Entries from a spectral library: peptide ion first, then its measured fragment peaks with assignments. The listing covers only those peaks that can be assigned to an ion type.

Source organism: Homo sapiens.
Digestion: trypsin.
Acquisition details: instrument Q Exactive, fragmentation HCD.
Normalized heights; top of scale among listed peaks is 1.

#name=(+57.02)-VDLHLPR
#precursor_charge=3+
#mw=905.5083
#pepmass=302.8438
110.071 (0.86) "imm. H"
112.087 (0.02) "imm. R-NH3"
129.102 (1.00) "a1"
157.108 (0.01) "y1-H2O"
158.093 (0.04) "y1-NH3"
175.119 (0.34) "y1"
201.123 (0.28) "int(DL-CO)"
223.155 (0.14) "int(LH-CO)"
229.118 (0.01) "int(DL)"
251.150 (0.18) "int(LH)"
254.161 (0.03) "y2-H2O"
255.145 (0.10) "y2-NH3"
261.661 (0.60) "y4++"
272.171 (0.65) "y2"
318.203 (0.10) "y5++"
366.177 (0.10) "int(DLH)"
367.245 (0.01) "y3-H2O"
368.227 (0.02) "y3-NH3"
375.716 (0.11) "y6++"
385.212 (0.02) "b3"
385.255 (0.49) "y3"
505.289 (0.01) "y4-NH3"
522.316 (0.31) "y4"
Assignment confidence: 90%

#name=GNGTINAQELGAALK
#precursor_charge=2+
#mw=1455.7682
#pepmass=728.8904
101.071 (0.07) "imm. Q"
102.055 (0.09) "imm. E"
129.102 (1.00) "y1-H2O"
130.086 (0.17) "y1-NH3"
131.082 (0.07) "int(GT-CO)"
144.077 (0.07) "a2"
147.113 (0.31) "y1"
155.045 (0.09) "b2-NH3"
159.076 (0.04) "int(GT)"
172.072 (0.20) "b2"
187.144 (0.11) "int(TI-CO)"
197.129 (0.04) "int(TI-H2O)"
200.103 (0.10) "int(AQ)"
211.083 (0.07) "b3-H2O"
212.067 (0.03) "b3-NH3"
215.139 (0.04) "int(TI)"
228.134 (0.08) "int(IN)"
229.095 (0.13) "b3"
242.187 (0.55) "y2-H2O"
260.197 (0.13) "y2"
312.130 (0.35) "b4-H2O"
313.113 (0.16) "b4-NH3"
313.187 (0.04) "int(LGAA)"
330.140 (0.21) "b4"
331.234 (0.23) "y3"
402.272 (0.09) "y4"
425.214 (0.14) "b5-H2O"
459.292 (0.40) "y5"
540.239 (0.04) "b6-NH3"
572.377 (0.21) "y6"
611.283 (0.04) "b7-NH3"
701.423 (0.20) "y7"
739.339 (0.03) "b8-NH3"
812.453 (0.12) "y8-NH3"
829.477 (0.31) "y8"
900.514 (0.39) "y9"
997.525 (0.08) "y10-NH3"
1014.558 (0.76) "y10"
1127.641 (0.26) "y11"
1228.689 (0.03) "y12"
Assignment confidence: 99%

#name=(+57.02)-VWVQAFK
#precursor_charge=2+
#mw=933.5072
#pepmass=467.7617
101.071 (0.02) "imm. Q"
120.081 (0.09) "imm. F"
129.102 (1.00) "a1"
130.086 (0.07) "y1-NH3"
147.113 (0.12) "y1"
157.097 (0.02) "b1"
159.092 (0.21) "imm. W"
191.118 (0.01) "int(AF-CO)"
200.103 (0.02) "int(QA)"
219.112 (0.01) "int(AF)"
228.135 (0.06) "int(VQ)"
258.161 (0.02) "int(WV-CO)"
286.154 (0.03) "int(WV)"
294.182 (0.09) "y2"
299.172 (0.08) "int(VQA)"
315.182 (0.13) "a2"
343.176 (0.05) "b2"
347.173 (0.01) "int(QAF)"
365.219 (0.10) "y3"
414.215 (0.04) "int(WVQ)"
442.246 (0.02) "b3"
475.263 (0.03) "y4-H2O"
476.252 (0.05) "y4-NH3"
485.251 (0.03) "int(WVQA)"
493.277 (0.08) "y4"
592.346 (0.23) "y5"
778.426 (0.16) "y6"
Assignment confidence: 85%

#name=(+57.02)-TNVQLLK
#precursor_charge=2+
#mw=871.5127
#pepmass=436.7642
101.071 (0.13) "imm. Q"
129.102 (0.90) "y1-H2O"
130.086 (0.57) "y1-NH3"
131.082 (0.54) "a1"
147.113 (1.00) "y1"
260.197 (0.34) "y2"
273.120 (0.32) "b2"
372.187 (0.14) "b3"
373.281 (0.23) "y3"
484.314 (0.14) "y4-NH3"
500.247 (0.07) "b4"
501.341 (0.15) "y4"
600.412 (0.31) "y5"
697.427 (0.09) "y6-NH3"
714.449 (0.24) "y6"
Assignment confidence: 90%

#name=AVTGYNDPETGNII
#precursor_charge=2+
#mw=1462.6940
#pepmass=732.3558
102.055 (0.12) "imm. E"
132.102 (0.28) "y1"
136.076 (0.57) "imm. Y"
143.118 (1.00) "a2"
171.113 (0.60) "b2"
240.134 (0.19) "int(VTG-H2O)"
245.187 (0.35) "y2"
258.145 (0.05) "int(VTG)"
272.160 (0.29) "b3"
273.119 (0.44) "int(TGN)"
285.156 (0.07) "int(GNI)"
310.140 (0.04) "int(PET-H2O)"
311.171 (0.18) "b4-H2O"
322.140 (0.12) "int(TGY)"
328.150 (0.12) "int(PET)"
329.182 (0.15) "b4"
335.133 (0.04) "int(GYN)"
386.204 (0.11) "int(TGNI)"
436.182 (0.13) "int(TGYN)"
443.179 (0.04) "int(DPET)"
450.161 (0.14) "int(GYND)"
464.250 (0.17) "a5"
492.242 (0.14) "b5"
499.215 (0.45) "int(PETGN)"
500.275 (0.05) "y5-NH3"
606.291 (0.07) "b6"
612.299 (0.32) "int(PETGNI)"
703.299 (0.07) "b7-H2O"
721.317 (0.26) "b7"
726.373 (0.07) "y7-NH3"
743.392 (0.18) "y7"
947.410 (0.16) "b9"
1048.456 (0.12) "b10"
1105.483 (0.11) "b11"
1202.494 (0.11) "b12-NH3"
1219.518 (0.33) "b12"
Assignment confidence: 99%